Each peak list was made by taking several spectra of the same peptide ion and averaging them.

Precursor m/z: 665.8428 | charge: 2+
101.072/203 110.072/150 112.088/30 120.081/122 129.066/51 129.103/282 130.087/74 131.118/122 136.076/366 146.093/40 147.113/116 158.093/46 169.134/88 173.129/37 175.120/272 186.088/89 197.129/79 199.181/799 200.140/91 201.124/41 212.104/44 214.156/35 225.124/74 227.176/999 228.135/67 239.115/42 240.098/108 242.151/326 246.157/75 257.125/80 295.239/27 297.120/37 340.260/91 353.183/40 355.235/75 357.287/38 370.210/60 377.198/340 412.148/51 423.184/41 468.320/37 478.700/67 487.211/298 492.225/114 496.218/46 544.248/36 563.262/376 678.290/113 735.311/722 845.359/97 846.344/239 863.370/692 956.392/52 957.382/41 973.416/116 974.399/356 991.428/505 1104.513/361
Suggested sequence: LLIQQGDADMAR (prob. 99%)
PTMs: none
Formula: C55H95N17O19S
Share of listed intensity explained: 77%
Residues whose order the peaks leave open: none
What each peak is: 101.072 = immonium Q, 112.088 = immonium R-NH3, 158.093 = y1-NH3, 175.120 = y1, 186.088 = int(QG), 199.181 = a2, 214.156 = int(IQ-CO), 227.176 = b2, 242.151 = int(IQ), 246.157 = y2, 257.125 = int(QQ), 340.260 = b3, 355.235 = int(LIQ), 370.210 = int(IQQ), 377.198 = y3, 423.184 = y8-H2O^2, 468.320 = b4, 487.211 = y9-H2O^2, 492.225 = y4, 496.218 = y9^2, 544.248 = y10-NH3^2, 563.262 = y5, 678.290 = y6, 735.311 = y7, 845.359 = y8-H2O, 846.344 = y8-NH3, 863.370 = y8, 973.416 = y9-H2O, 974.399 = y9-NH3, 991.428 = y9, 1104.513 = y10

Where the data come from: Biological source: Escherichia coli. Which fragmentation method? HCD.